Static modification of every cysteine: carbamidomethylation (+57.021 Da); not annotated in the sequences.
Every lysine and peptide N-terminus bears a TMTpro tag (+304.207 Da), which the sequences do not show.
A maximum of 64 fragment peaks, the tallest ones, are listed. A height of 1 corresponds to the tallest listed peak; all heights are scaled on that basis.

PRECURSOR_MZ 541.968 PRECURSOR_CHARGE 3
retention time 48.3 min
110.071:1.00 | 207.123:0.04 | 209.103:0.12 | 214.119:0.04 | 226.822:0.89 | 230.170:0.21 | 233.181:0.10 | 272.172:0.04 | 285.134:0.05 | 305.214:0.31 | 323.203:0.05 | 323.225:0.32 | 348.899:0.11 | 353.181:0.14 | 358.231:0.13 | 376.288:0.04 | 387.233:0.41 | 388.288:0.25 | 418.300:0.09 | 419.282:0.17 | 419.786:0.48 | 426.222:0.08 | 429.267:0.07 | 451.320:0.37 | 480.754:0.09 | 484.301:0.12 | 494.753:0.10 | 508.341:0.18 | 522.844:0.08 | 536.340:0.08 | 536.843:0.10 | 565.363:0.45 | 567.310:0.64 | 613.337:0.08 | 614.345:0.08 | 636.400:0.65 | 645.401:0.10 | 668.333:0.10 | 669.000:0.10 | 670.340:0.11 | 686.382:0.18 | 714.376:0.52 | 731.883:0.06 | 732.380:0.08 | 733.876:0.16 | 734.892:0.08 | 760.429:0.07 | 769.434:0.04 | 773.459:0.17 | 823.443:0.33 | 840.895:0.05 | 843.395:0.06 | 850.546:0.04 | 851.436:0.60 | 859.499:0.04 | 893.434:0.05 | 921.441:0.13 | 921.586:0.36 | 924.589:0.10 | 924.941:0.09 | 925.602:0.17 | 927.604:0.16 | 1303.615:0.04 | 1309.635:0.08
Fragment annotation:
451.320,y1+
565.363,y2+
636.400,y3+
773.459,y4+
387.233,y4++
567.310,b2+
714.376,b3+
851.436,b4+
426.222,b4++
494.753,b5++
686.382,a3+
823.443,a4+
209.103,internal HA
285.134,internal FH
110.071,Imm-H
305.214,cleaved tag
Ranked matches:
- FDFHHANK, probability 0.99
Modifications: only the fixed ones; Backbone bonds with an ion: 6 of 7; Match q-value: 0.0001; Residues the ladder does not order: F1-D2

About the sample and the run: The protease here was trypsin. Tandem mass spectra were obtained on Orbitrap Fusion Lumos.